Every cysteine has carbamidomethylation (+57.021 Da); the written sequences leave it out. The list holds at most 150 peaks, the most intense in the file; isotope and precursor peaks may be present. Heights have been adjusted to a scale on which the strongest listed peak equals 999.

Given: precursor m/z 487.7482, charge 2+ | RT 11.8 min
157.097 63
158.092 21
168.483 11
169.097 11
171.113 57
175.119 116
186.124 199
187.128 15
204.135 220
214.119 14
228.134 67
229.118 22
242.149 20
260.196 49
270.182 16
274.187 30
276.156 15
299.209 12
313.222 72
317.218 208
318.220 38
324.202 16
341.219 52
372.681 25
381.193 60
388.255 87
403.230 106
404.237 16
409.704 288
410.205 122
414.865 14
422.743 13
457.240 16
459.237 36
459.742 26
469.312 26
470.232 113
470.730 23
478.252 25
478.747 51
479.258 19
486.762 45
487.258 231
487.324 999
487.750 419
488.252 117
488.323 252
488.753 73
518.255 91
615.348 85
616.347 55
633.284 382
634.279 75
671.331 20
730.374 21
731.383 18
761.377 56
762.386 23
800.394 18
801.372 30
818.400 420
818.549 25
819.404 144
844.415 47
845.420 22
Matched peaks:
175.119 y1 +R
403.230 y3 +VE
518.255 y4 +D
633.284 y5 +D
761.377 y6 +K
381.193 y6²⁺
818.400 y7 +G
409.704 y7²⁺
459.237 y8²⁺ +V
157.097 b2 +GV
214.119 b3 +G
457.240 b5 +KD
671.331 b7 +DV
158.092 y1-NH3
372.681 y6-NH3²⁺
800.394 y7-H2O
801.372 y7-NH3
324.202 b4-H2O
186.124 a3
478.747 p-H2O²⁺
487.750 p²⁺
229.118 int(VE)
187.128 a3 13C
404.237 y3 13C
410.205 y7²⁺ 13C
459.742 y8²⁺ 13C
488.252 p²⁺ 13C
488.753 p²⁺ 13C2
762.386 y6 13C
819.404 y7 13C
Proposed peptide: GVGKDDVER
Match confidence: 99%
Formula: C39H67N13O16 | Theoretical neutral mass: 973.4829 Da | Precursor error: -1.1 ppm | Matched intensity: 49% | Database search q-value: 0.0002 | Protein's organism: Aquifex aeolicus | Measured neutral mass: 973.482 Da

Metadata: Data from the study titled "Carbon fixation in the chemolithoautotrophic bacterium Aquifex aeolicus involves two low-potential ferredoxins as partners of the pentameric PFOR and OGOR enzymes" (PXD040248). Sample from Aquifex aeolicus. Sample conditions: strain: VF5; material: cells; medium: SME mineral medium with H2/CO2 and thiosulfate; time: late exponential phase; extract: soluble fraction. The digesting enzyme was trypsin. Instrument = Q Exactive; fragmentation = HCD.